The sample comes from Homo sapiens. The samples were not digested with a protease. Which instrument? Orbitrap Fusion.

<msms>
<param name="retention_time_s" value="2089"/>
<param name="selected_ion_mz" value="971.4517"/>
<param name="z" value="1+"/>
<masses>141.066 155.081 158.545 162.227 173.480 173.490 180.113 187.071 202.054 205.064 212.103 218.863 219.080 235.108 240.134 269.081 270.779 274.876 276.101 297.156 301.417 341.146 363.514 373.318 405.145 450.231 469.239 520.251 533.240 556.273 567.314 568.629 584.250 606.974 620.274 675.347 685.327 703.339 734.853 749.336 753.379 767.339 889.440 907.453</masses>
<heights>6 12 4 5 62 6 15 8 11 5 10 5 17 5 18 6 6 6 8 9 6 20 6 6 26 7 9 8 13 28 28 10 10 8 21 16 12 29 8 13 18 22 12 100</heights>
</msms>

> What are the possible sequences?
AM(ox)GEKSFSV
Confidence: confident
Also possible: none in contention

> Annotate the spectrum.
m/z 567.314: y5
m/z 753.379: y7 +GE
m/z 219.080: b2 +AM(ox)
m/z 276.101: b3 +G
m/z 405.145: b4 +E
m/z 533.240: b5 +K
m/z 620.274: b6 +S
m/z 767.339: b7 +F
m/z 155.081: b2-CH4SO
m/z 212.103: b3-CH4SO
m/z 341.146: b4-CH4SO
m/z 469.239: b5-CH4SO
m/z 556.273: b6-CH4SO
m/z 703.339: b7-CH4SO
m/z 749.336: b7-H2O
m/z 907.453: parent-CH4SO

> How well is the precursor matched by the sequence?
Theoretical m/z 971.4503; mass error +1.5 ppm.

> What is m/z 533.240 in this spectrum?
The peak at m/z 533.240 is assigned to b5, which represents the first 5 residues (AMGEK), charge 1+.

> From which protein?
Protein GPR107 (GPR107, Q5VW38), residues 189 to 197.

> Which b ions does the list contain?
b2, b3, b4, b5, b6 and b7.